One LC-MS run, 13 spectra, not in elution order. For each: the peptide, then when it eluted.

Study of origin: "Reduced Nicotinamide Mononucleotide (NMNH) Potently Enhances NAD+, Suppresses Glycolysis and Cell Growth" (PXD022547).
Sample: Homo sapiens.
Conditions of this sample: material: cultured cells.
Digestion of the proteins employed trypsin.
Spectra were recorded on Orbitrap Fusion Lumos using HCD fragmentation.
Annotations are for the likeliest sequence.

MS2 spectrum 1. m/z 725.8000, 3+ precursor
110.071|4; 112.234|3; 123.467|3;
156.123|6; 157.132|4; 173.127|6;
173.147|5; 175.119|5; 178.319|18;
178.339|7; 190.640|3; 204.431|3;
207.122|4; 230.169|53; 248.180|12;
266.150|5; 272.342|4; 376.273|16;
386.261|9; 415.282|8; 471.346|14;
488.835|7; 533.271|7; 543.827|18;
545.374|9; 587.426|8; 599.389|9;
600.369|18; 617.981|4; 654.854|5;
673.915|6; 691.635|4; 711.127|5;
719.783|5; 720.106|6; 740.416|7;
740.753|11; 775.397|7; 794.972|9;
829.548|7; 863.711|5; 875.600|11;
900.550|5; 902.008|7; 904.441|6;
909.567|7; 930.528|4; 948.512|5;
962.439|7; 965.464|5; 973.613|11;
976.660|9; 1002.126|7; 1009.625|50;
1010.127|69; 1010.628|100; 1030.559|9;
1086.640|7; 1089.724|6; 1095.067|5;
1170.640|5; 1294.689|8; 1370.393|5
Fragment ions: y1 (376.273), y4 (875.600), y5 (976.660), y5(2+) (488.835), y6 (1089.724), y6(2+) (545.374), y8(2+) (673.915), y10(2+) (794.972), b1 (587.426), b3 (829.548), b3(2+) (415.282), b5 (1086.640), b5(2+) (543.827), b6(2+) (600.369), b10(2+) (900.550), precursor-H2O(3+) (719.783), precursor-NH3(3+) (720.106), intact tag (230.169)
Putative peptide: (tmt)-K(tmt)IEQELTAAK(tmt)K(tmt)
ID confidence: 99%
RT (min): 42.6

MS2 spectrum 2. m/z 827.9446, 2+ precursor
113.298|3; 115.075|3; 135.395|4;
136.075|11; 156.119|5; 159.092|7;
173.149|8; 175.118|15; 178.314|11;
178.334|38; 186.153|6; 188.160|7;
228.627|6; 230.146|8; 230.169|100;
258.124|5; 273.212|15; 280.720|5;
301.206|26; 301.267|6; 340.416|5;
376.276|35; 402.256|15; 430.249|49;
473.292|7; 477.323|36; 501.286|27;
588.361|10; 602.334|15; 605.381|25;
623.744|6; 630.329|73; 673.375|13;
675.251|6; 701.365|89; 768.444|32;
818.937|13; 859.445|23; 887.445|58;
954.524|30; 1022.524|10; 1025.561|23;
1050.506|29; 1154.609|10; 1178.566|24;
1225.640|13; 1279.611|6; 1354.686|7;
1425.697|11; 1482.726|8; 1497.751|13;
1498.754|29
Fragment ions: y1 (376.276), y2 (477.323), y3 (605.381), y4 (768.444), y5 (954.524), y6 (1025.561), y7 (1154.609), y8 (1225.640), y9 (1354.686), b1 (301.206), b2 (430.249), b3 (501.286), b4 (630.329), b5 (701.365), b6 (887.445), b7 (1050.506), b8 (1178.566), b9 (1279.611), a1 (273.212), a2 (402.256), a3 (473.292), a4 (602.334), a5 (673.375), a6 (859.445), precursor-H2O(2+) (818.937), internal AW (258.124), imm(Y) (136.075), imm(W) (159.092), intact tag (230.169)
Putative peptide: (tmt)-AEAEAWYQTK(tmt)
ID confidence: 99%
RT (min): 49.8

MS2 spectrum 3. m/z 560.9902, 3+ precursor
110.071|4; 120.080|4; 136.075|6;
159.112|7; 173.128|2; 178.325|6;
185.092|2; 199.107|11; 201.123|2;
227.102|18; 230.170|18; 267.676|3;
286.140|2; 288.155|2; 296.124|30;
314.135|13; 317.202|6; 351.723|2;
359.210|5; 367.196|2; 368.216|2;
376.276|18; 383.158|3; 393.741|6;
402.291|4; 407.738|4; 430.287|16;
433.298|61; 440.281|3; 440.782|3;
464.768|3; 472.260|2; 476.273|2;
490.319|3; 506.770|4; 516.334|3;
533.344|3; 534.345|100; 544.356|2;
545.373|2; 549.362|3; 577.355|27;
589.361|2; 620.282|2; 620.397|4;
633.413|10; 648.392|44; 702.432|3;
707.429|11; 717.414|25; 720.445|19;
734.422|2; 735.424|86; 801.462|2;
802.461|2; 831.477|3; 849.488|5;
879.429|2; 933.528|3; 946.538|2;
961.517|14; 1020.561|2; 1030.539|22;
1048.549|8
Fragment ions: y1 (376.276), y2 (433.298), y3 (534.345), y3(2+) (267.676), y4 (633.413), y5 (720.445), y6 (849.488), y7 (946.538), b1 (317.202), b2 (430.287), b3 (577.355), b4 (648.392), b5 (735.424), b7 (961.517), b8 (1048.549), y3-H2O (516.334), y5-H2O (702.432), y5-H2O(2+) (351.723), y6-H2O (831.477), y7-H2O(2+) (464.768), b5-H2O (717.414), b8-H2O (1030.539), a2 (402.291), a3 (549.362), a4 (620.397), a5 (707.429), a7 (933.528), a8 (1020.561), internal VT-CO (173.128), internal SP (185.092), internal PE-CO (199.107), internal VT (201.123), internal PE (227.102), internal SVT (288.155), internal SPE-H2O (296.124), internal SPE (314.135), imm(F) (120.080), intact tag (230.170)
Putative peptide: (tmt)-SIFASPESVTGK(tmt)
ID confidence: 99%
RT (min): 59.7

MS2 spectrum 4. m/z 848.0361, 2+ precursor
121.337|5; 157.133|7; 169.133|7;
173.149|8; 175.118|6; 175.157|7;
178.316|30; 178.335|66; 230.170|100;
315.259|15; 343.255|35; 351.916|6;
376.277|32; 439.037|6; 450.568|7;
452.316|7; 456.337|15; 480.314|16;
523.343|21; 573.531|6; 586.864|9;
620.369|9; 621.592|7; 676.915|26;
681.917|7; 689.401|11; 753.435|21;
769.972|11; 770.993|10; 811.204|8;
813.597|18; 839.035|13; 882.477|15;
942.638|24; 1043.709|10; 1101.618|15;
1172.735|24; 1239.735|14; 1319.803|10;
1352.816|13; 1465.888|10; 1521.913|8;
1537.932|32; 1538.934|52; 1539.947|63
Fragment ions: y1 (376.277), y2 (523.343), y4 (753.435), y5 (882.477), y6 (1239.735), y6(2+) (620.369), y7 (1352.816), y7(2+) (676.915), b1 (343.255), b2 (456.337), b3 (813.597), b4 (942.638), b6 (1172.735), b6(2+) (586.864), b7 (1319.803), a1 (315.259), precursor-H2O(2+) (839.035), intact tag (230.170)
Putative peptide: (tmt)-ILK(tmt)ETEFK(tmt)
ID confidence: 99%
RT (min): 50.4

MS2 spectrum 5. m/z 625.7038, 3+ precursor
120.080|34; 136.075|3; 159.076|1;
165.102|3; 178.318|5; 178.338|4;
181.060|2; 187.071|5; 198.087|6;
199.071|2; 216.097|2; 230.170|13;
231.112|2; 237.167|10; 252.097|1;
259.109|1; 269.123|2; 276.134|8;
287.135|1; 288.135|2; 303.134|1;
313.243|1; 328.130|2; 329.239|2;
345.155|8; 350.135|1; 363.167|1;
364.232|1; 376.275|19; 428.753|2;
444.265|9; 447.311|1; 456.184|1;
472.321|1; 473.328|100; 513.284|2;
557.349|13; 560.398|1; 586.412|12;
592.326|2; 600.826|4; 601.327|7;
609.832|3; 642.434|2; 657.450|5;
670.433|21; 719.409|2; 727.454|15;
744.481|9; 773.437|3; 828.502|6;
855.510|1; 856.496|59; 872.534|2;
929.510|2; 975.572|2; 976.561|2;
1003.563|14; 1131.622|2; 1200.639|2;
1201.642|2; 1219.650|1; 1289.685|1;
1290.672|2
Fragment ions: y1 (376.275), y2 (473.328), y2(2+) (237.167), y3 (586.412), y4 (657.450), y5 (744.481), y6 (872.534), b1 (329.239), b2 (444.265), b3 (557.349), b4 (670.433), b5 (727.454), b6 (856.496), b7 (1003.563), b8 (1131.622), b10 (1289.685), y5-NH3(2+) (364.232), y6-NH3 (855.510), b9-H2O (1200.639), a4 (642.434), a6 (828.502), a7 (975.572), internal SA (159.076), internal GE (187.071), internal QS-H2O (198.087), internal QS (216.097), internal QSA-H2O (269.123), internal FQ (276.134), internal QSA (287.135), internal FQS-H2O (345.155), internal FQS (363.167), imm(F) (120.080), intact tag (230.170), b9-H2O+i (1201.642)
Putative peptide: (tmt)-VDLLGEFQSALPK(tmt)
ID confidence: 99%
RT (min): 94.9

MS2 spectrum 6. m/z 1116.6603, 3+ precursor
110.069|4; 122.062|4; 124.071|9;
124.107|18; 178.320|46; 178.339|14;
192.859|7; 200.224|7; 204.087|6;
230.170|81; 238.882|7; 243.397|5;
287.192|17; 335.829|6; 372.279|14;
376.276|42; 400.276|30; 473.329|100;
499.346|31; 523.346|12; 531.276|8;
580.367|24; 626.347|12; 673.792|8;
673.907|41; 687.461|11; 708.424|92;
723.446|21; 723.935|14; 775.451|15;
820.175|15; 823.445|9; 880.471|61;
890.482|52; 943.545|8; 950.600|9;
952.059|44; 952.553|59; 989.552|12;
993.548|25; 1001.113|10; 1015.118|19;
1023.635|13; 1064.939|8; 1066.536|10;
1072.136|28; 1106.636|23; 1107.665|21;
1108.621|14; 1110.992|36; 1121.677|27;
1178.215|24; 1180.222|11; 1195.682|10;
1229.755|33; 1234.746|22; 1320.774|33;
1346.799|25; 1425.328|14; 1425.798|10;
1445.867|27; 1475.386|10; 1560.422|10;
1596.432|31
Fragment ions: y1 (376.276), y2 (523.346), y3 (580.367), y5 (708.424), y6 (823.445), y7 (880.471), y8 (993.548), y9 (1106.636), y14(2+) (952.059), y16(2+) (1180.222), y17(2+) (1229.755), y20(2+) (1425.328), b1 (287.192), b2 (400.276), b3 (499.346), b5 (775.451), b6 (890.482), b7 (989.552), b8 (1346.799), b8(2+) (673.907), b9 (1445.867), b9(2+) (723.446), b11(2+) (950.600), b12(2+) (1015.118), b13(2+) (1072.136), b14(2+) (1121.677), b15(2+) (1178.215), b16(2+) (1234.746), b18(2+) (1320.774), y14-NH3(2+) (943.545), a2 (372.279), precursor-NH3(3+) (1110.992), intact tag (230.170), y14(2+)+i (952.553)
Putative peptide: (tmt)-GIVFEDVK(tmt)VPK(tmt)ENVLIGDGAGFK(tmt)
ID confidence: 99%
RT (min): 80.5

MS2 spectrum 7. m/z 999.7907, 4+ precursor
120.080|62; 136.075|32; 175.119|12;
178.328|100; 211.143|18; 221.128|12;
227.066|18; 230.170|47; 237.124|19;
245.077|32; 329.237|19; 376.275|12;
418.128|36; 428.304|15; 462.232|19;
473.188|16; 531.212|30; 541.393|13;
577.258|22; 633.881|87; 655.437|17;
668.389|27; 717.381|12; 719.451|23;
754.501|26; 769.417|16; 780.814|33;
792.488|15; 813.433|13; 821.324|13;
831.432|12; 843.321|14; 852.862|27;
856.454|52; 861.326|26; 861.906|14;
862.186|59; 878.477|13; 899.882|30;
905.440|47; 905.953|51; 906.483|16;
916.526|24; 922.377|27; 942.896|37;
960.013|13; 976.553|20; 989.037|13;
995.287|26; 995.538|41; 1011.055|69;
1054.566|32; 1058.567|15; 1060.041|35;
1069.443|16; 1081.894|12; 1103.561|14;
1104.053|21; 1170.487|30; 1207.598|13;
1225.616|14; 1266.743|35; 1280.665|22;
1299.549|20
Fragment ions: y1 (175.119), y4 (462.232), y5 (577.258), y7 (821.324), y8 (922.377), y9 (1069.443), y10 (1170.487), y11 (1299.549), b1 (329.237), b2 (428.304), b3 (541.393), b4 (655.437), b5 (754.501), b10(2+) (792.488), b13(3+) (719.451), b15(3+) (780.814), b17(3+) (862.186), b18(3+) (899.882), b19(3+) (942.896), precursor-H2O(4+) (995.287), precursor-NH3(4+) (995.538), imm(F) (120.080), intact tag (230.170)
Putative peptide: (tmt)-VVINVPIFK(tmt)DK(tmt)NTPSPFIETFTEDDEASR
ID confidence: 99%
RT (min): 90.4

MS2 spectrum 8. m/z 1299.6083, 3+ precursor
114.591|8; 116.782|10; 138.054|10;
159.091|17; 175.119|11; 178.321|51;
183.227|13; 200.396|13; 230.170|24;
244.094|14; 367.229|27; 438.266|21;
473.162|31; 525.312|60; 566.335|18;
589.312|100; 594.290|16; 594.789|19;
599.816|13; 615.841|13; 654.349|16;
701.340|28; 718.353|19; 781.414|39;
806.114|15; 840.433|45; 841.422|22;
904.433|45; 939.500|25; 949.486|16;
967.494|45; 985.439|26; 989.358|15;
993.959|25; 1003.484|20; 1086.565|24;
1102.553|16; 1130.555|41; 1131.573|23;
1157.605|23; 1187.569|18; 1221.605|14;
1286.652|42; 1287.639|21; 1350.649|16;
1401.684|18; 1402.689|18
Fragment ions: y1 (175.119), y5 (589.312), y6 (718.353), y7 (904.433), y10 (1221.605), y11 (1350.649), b1 (367.229), b2 (438.266), b6 (781.414), b7 (967.494), b8 (1130.555), b9 (1187.569), b9(2+) (594.290), b10 (1286.652), b11 (1401.684), b11(2+) (701.340), b16(2+) (993.959), y5-CH4SO (525.312), y7-CH4SO (840.433), y9-CH4SO (1086.565), y10-CH4SO (1157.605), b7-H2O (949.486), b16-NH3(2+) (985.439), a7 (939.500), internal NE (244.094), internal NNED (473.162), imm(W) (159.091), intact tag (230.170), b9(2+)+i (594.789), b11+i (1402.689)
Putative peptide: (tmt)-HAQGGTWYGVDINNEDIADNFEAFVWEPAM(ox)VR
ID confidence: 99%
RT (min): 101.3

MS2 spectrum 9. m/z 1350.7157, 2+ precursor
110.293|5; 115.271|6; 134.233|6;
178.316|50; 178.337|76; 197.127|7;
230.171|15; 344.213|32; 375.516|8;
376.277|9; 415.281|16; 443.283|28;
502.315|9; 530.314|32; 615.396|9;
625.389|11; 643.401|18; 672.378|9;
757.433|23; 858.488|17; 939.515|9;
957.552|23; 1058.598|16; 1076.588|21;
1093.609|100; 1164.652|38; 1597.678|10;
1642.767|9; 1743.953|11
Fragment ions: y6 (672.378), y10 (1093.609), y11 (1164.652), b1 (344.213), b2 (443.283), b3 (530.314), b4 (643.401), b5 (757.433), b6 (858.488), b7 (957.552), b8 (1058.598), y10-NH3 (1076.588), b4-H2O (625.389), a2 (415.281), a3 (502.315), internal PV (197.127), intact tag (230.171)
Putative peptide: (tmt)-NVSINTVTYEWAPPVQNQALAR
ID confidence: 99%
RT (min): 78.5

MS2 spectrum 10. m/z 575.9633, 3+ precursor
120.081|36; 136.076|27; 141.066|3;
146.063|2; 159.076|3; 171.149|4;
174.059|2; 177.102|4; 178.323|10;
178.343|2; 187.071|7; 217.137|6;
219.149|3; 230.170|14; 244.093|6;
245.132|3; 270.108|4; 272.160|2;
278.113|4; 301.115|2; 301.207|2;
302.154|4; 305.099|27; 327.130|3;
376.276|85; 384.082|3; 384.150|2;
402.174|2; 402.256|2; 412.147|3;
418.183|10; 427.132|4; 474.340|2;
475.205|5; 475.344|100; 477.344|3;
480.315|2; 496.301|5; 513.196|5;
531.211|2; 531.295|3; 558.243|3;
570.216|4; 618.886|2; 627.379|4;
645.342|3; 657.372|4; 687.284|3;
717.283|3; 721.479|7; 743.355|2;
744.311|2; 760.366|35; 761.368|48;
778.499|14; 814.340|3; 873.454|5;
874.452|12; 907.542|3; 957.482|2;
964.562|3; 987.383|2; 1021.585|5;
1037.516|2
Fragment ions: y1 (376.276), y2 (475.344), y4 (721.479), y5 (778.499), y6 (907.542), y7 (964.562), y8 (1021.585), b1 (174.059), b2 (305.099), b3 (418.183), b4 (475.205), b5-H2O (558.243), b6-H2O (687.284), b7-H2O (744.311), b10-H2O (987.383), a1 (146.063), internal GT-H2O (141.066), internal GT (159.076), internal EG (187.071), internal ML-CO (217.137), internal EGG (244.093), internal ML (245.132), internal LGT (272.160), internal GGEG (301.115), internal MLG (302.154), imm(F) (120.081), intact tag (230.170)
Putative peptide: (ac)-MMLGTEGGEGFVVK(tmt)
ID confidence: 99%
RT (min): 93.6

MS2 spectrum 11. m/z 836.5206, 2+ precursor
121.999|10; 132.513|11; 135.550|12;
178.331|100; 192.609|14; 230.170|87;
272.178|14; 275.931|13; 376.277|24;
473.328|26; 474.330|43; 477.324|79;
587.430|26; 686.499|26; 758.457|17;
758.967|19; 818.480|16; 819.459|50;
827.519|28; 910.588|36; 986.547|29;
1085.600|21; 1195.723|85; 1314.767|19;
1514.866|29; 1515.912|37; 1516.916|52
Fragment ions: y1 (376.277), y2 (477.324), y7 (986.547), b1 (587.430), b2 (686.499), b4 (910.588), b7 (1195.723), precursor-H2O(2+) (827.519), intact tag (230.170)
Putative peptide: (tmt)-K(tmt)VSHVADTK(tmt)
ID confidence: 99%
RT (min): 25.5

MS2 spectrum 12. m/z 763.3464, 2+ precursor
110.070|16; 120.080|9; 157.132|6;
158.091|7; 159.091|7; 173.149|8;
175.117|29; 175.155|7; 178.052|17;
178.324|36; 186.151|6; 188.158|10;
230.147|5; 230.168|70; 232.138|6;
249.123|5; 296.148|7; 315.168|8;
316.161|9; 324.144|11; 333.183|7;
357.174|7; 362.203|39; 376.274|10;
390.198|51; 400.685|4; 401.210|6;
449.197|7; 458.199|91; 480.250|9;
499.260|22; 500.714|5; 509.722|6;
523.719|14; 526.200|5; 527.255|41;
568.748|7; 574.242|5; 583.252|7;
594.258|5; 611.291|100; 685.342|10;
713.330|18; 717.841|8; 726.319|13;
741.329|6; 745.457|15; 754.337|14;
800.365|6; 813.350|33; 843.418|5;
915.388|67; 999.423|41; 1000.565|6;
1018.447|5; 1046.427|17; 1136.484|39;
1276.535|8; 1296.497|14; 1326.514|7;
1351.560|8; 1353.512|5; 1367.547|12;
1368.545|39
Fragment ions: y1 (175.117), y2 (232.138), y3 (333.183), y4 (480.250), y5 (611.291), y6 (726.319), y7 (813.350), y8 (999.423), y9 (1136.484), y9(2+) (568.748), b1 (390.198), b2 (527.255), b3 (713.330), b4 (800.365), b5 (915.388), b5(2+) (458.199), b6 (1046.427), b6(2+) (523.719), b9 (1351.560), y1-NH3 (158.091), y3-NH3 (316.161), y5-NH3 (594.258), b5-H2O(2+) (449.197), b8-H2O (1276.535), a1 (362.203), a2 (499.260), a3 (685.342), precursor-H2O(2+) (754.337), internal FT (249.123), internal HW-CO (296.148), internal HW (324.144), internal HWSD (526.200), imm(H) (110.070), imm(F) (120.080), imm(W) (159.091), intact tag (230.168)
Putative peptide: (tmt)-C(cam)HWSDMFTGR
ID confidence: 99%
RT (min): 45.8

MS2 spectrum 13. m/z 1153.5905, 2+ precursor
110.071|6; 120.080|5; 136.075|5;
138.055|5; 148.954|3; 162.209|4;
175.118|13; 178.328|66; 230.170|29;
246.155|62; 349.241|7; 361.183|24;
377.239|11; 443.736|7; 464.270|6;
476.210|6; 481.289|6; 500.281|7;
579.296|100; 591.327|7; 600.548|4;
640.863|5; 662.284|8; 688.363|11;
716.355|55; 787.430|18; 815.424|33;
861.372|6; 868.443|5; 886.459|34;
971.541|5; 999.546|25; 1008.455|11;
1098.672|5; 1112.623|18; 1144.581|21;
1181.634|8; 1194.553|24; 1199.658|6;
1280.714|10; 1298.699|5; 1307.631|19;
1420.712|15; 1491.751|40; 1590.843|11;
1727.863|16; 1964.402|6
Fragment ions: y1 (175.118), y2 (246.155), y3 (361.183), y4 (476.210), y5 (662.284), y7 (861.372), y8 (1008.455), y10 (1194.553), y11 (1307.631), y12 (1420.712), y13 (1491.751), y14 (1590.843), y15 (1727.863), b1 (377.239), b2 (464.270), b3 (579.296), b4 (716.355), b5 (815.424), b6 (886.459), b7 (999.546), b8 (1112.623), b9 (1199.658), b12(2+) (787.430), b6-H2O (868.443), b9-H2O (1181.634), b9-H2O(2+) (591.327), b10-H2O (1280.714), b10-H2O(2+) (640.863), a1 (349.241), a4 (688.363), precursor-H2O(2+) (1144.581), imm(H) (110.071), imm(F) (120.080), intact tag (230.170)
Putative peptide: (tmt)-FSDHVALLSVFQAWDDAR
ID confidence: 99%
RT (min): 96.4